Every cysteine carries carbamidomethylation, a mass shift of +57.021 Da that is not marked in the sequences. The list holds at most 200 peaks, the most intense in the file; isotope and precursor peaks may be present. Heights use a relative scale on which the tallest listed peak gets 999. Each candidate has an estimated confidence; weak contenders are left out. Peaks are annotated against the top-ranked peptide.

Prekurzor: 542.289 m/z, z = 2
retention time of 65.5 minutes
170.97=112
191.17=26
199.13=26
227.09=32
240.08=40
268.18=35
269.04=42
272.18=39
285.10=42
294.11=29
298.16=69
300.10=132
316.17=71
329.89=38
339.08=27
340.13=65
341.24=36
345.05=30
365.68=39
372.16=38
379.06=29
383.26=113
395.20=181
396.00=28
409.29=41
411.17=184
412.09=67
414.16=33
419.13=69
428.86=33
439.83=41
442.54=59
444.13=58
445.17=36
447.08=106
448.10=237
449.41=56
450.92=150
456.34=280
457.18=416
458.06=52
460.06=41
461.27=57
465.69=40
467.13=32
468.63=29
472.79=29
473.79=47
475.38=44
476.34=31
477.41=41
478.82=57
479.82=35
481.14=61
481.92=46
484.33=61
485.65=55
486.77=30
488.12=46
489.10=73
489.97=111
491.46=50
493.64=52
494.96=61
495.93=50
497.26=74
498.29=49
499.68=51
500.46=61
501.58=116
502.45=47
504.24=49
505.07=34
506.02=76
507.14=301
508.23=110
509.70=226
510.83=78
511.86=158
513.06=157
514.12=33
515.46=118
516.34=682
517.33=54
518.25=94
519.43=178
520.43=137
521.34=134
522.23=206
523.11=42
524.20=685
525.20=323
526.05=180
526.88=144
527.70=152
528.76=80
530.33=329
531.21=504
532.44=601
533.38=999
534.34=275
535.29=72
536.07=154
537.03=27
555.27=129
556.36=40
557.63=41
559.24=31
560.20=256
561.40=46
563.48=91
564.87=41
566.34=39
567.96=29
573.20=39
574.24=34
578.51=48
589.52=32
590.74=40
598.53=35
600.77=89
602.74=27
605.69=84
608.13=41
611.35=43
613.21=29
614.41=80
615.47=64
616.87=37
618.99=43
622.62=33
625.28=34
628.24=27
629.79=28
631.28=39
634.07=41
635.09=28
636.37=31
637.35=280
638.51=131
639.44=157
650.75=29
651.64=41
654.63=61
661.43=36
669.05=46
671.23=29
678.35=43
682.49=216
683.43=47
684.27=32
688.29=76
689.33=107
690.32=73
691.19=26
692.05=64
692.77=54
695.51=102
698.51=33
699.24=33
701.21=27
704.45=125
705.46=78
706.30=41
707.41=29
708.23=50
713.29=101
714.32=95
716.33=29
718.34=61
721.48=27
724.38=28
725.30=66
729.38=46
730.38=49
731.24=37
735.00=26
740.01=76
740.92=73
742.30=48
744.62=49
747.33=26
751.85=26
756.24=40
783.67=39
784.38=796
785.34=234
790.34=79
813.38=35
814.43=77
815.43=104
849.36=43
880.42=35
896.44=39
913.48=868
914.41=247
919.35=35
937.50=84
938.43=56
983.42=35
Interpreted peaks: 170.97 is b2, 272.18 is a3, 294.11 is y2, 300.10 is b3, 395.20 is y3, 396.00 is y3 iso1, 447.08 is b4, 457.18 is y7^2, 524.20 is y4, 525.20 is y4 iso1, 533.38 is precursor-H2O^2, 560.20 is b5, 561.40 is b5 iso1, 637.35 is y5, 638.51 is y5 iso1, 689.33 is b6, 784.38 is y6, 785.34 is y6 iso1, 790.34 is b7, 913.48 is y7, 914.41 is y7 iso1, 937.50 is b8, 938.43 is b8 iso1
Interpretation: GIEFLETFK (confidence 99%)
Modified residues: none
Explained intensity: 32%
Backbone bonds with an ion: 7 of 8
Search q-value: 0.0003
Neutral mass: 1082.563 Da
Order not shown by the fragments: G1-I2

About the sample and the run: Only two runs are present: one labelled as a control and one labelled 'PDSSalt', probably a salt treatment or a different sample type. The protease here was trypsin. Fragment ions were generated by CID. Low-resolution MS/MS; allow 0.5 m/z on fragment masses.